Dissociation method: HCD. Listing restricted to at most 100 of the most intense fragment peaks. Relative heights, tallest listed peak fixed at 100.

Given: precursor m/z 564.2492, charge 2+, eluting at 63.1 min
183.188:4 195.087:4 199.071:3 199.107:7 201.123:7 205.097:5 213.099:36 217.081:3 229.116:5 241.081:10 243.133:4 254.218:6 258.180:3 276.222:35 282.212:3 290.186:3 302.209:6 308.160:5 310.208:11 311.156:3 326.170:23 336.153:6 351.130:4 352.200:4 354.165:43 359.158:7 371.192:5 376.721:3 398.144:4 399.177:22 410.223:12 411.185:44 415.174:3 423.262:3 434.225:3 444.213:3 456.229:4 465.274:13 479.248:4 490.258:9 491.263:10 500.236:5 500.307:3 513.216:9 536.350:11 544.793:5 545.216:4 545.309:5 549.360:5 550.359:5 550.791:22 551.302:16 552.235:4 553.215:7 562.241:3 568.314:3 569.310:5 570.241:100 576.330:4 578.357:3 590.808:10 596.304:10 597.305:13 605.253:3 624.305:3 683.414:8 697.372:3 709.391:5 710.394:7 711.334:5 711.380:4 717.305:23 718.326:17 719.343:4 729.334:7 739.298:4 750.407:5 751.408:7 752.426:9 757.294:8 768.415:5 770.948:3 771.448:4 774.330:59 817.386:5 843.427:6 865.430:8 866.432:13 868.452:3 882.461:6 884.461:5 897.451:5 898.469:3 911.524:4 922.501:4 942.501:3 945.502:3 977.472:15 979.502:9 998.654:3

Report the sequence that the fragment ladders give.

The uncharged mass of the precursor at m/z 564.2492 (2+) is 1126.484 Da.

y fragments, read from the C-terminus, starting with one water and one proton (19.018):
y2 213.099: +194.081 = maybe G + H; order not shown
y3 399.177: +186.078 = W
y4 513.216: +114.039 = N
y5 570.241: +57.025 = G
y6 717.305: +147.064 = F
y7 774.330: +57.025 = G
Delta (MH+ - last y): 353.16 = an open gap

b series read N-terminus first; origin at a proton (1.007):
b? 241.081: +240.074 = an open gap
b? 354.165: +113.084 = L/I
b? 411.185: +57.020 = G

Partial sequence: (240.074 Da)LGFGNW(194.081 Da). Each L may be isoleucine.

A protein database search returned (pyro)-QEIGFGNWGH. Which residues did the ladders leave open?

(pyro)-QE weighs 240.075, for the gap of 240.074.
GH weighs 194.080, for the gap of 194.081.
Whole peptide: calculated 1126.483 Da, measured 1126.484.

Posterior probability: 99%
Peak assignments:
195.087	y2-H2O
205.097	internal GF
213.099	y2
241.081	b2
243.133	internal EI
326.170	a3
336.153	b3-H2O
354.165	b3
359.158	y6²⁺
399.177	y3
411.185	b4
415.174	internal GNWG
444.213	y8²⁺
513.216	y4
553.215	y5-NH3
570.241	y5
717.305	y6
757.294	y7-NH3
774.330	y7